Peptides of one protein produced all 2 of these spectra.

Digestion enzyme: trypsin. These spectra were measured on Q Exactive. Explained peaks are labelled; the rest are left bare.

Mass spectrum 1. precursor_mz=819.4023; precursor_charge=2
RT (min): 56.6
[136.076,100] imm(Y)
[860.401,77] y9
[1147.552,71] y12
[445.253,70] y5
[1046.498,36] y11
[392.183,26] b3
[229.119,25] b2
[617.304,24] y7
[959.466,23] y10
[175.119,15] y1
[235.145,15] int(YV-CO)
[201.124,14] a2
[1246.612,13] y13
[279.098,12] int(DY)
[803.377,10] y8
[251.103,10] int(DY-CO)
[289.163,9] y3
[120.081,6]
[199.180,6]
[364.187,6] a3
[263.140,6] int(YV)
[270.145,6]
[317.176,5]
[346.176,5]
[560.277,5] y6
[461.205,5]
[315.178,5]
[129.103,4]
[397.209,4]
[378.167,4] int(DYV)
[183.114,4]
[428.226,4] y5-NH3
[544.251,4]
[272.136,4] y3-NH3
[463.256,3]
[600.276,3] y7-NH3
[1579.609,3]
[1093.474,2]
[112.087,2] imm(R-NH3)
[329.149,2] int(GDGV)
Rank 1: IDYVTSVGWGDGVGGR
Confidence: 99%

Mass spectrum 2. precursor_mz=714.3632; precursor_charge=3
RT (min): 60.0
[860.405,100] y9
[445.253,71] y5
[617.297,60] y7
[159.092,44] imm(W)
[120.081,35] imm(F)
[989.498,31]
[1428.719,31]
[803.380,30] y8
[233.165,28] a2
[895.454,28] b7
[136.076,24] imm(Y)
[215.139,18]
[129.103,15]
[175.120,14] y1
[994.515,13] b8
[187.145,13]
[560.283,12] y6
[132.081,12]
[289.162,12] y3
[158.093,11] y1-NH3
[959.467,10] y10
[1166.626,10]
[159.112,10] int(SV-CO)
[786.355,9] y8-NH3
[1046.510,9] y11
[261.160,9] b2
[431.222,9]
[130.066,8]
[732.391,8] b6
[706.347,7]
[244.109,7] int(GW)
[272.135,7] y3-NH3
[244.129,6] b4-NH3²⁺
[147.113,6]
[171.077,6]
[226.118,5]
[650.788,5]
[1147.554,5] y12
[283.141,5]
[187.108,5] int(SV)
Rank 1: FIDKIDYVTSVGWGDGVGGR
Confidence: 99%

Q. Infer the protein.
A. CoA-transferase subunit beta (gctB, A0A0B7GUQ3, Treponema phagedenis).

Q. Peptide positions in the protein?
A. FIDKIDYVTSVGWGDGVGGR (158-177), IDYVTSVGWGDGVGGR (162-177).

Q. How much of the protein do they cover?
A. They account for 20 of the protein's 266 residues (8%).